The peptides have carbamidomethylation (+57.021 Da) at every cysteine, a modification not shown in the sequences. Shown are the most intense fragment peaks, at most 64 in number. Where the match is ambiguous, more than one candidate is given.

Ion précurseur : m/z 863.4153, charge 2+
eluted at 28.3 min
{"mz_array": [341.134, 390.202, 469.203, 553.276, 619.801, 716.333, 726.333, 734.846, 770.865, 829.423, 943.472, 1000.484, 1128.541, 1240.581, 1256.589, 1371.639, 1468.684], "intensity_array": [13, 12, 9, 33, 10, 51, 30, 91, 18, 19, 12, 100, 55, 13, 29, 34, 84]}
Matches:
1) VSAPDQQGNLYYNTR 99%
Modifications: none
Explained intensity: 93%
Bond coverage: 10 of 14
Precursor neutral mass: 1724.816 Da
Order not fixed by the main ion series: V1-A3, N13-R15
What each peak is:
y3+: 390.202
y4+: 553.276
y5+: 716.333
y6+: 829.423
y7+: 943.472
y8+: 1000.484
y9+: 1128.541
y10+: 1256.589
y11+: 1371.639
y12+: 1468.684
y12++: 734.846
b7+: 726.333
y10-H2O++: 619.801
internal-PDQQ: 469.203

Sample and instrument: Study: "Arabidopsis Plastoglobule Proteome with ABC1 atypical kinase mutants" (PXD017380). In terms of species, the sample is from Arabidopsis thaliana. Sample conditions: strain: Col-0; time: 2.5 weeks growth; medium: soil, 16 hour photoperiod. Enzymatic digestion was performed using trypsin. Spectra from Q Exactive.